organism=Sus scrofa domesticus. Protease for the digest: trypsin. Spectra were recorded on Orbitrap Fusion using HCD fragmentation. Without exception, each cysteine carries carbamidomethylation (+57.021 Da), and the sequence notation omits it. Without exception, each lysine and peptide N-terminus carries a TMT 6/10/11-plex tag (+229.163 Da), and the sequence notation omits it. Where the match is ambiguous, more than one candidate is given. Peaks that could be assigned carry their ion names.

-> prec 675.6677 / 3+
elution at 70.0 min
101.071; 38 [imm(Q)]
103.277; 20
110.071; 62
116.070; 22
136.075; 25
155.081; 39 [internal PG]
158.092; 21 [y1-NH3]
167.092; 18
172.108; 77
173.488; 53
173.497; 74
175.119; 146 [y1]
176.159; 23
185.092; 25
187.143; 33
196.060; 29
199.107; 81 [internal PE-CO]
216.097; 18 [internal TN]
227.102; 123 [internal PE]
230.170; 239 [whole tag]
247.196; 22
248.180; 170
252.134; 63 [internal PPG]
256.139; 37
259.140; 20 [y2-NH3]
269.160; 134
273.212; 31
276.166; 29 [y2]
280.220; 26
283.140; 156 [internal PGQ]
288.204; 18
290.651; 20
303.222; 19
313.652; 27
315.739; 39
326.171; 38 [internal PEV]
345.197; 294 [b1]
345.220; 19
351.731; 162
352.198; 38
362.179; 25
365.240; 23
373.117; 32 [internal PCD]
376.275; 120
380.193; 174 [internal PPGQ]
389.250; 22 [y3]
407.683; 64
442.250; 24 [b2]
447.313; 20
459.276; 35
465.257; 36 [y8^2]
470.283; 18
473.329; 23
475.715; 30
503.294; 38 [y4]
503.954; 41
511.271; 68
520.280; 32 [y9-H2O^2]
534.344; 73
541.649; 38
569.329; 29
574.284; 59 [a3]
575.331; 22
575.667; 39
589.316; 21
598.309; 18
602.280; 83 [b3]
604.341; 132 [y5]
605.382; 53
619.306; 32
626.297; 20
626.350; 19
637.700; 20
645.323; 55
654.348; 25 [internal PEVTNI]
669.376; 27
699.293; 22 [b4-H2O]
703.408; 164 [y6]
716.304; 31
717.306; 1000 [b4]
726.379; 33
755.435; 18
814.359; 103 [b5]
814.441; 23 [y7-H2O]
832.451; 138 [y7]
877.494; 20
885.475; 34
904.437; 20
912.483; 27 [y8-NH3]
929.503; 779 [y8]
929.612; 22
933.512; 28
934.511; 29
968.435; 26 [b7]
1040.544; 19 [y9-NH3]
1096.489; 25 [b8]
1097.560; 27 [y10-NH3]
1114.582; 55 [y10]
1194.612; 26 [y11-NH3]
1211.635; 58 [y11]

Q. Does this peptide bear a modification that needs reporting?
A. Negative.

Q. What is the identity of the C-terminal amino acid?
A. That is arginine (R).

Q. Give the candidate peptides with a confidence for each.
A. DPCDPPGQPEVTNITR [confident]

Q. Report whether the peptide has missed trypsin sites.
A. No.

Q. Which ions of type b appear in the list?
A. b1, b2, b3, b4, b5, b7 and b8.

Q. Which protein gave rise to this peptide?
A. Titin (A0A480SN35), residues 20458 to 20473; the same sequence is also encoded elsewhere (other genes: 18).

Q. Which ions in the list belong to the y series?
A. y1, y2, y3, y4, y5, y6, y7, y8, y10 and y11.